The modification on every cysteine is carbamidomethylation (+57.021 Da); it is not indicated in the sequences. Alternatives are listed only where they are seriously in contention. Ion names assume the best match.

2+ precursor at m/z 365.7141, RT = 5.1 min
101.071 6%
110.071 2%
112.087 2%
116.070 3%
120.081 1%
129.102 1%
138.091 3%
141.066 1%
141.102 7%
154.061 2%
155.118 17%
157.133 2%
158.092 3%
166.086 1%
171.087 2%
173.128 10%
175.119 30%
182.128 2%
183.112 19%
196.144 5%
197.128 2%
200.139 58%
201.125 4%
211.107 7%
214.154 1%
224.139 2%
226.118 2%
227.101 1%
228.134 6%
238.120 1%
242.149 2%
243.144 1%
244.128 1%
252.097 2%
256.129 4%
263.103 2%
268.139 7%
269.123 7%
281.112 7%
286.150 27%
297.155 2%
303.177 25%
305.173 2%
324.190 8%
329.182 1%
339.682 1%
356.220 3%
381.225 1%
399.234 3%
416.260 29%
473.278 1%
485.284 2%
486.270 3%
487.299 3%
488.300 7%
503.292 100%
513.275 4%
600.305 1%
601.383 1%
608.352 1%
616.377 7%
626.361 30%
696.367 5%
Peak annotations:
a2: 101.071
imm R-NH3: 112.087
y1-NH3: 158.092
SL-CO internal: 173.128
y1: 175.119
SL-H2O internal: 183.112
a3: 200.139
SL internal: 201.125
LQ-CO internal: 214.154
b3: 228.134
LQ internal: 242.149
y4-H2O 2+: 243.144
y2-NH3: 286.150
b4-H2O: 297.155
y2: 303.177
SLQ internal: 329.182
y3-NH3: 399.234
y3: 416.260
y4-H2O: 485.284
y4-NH3: 486.270
y4: 503.292
Proposed sequence: GAVSLQR, 80%

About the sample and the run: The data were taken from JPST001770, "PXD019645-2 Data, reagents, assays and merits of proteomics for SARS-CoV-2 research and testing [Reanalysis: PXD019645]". Proteolysis was carried out with trypsin. Mass spectrometer: Orbitrap Fusion Lumos.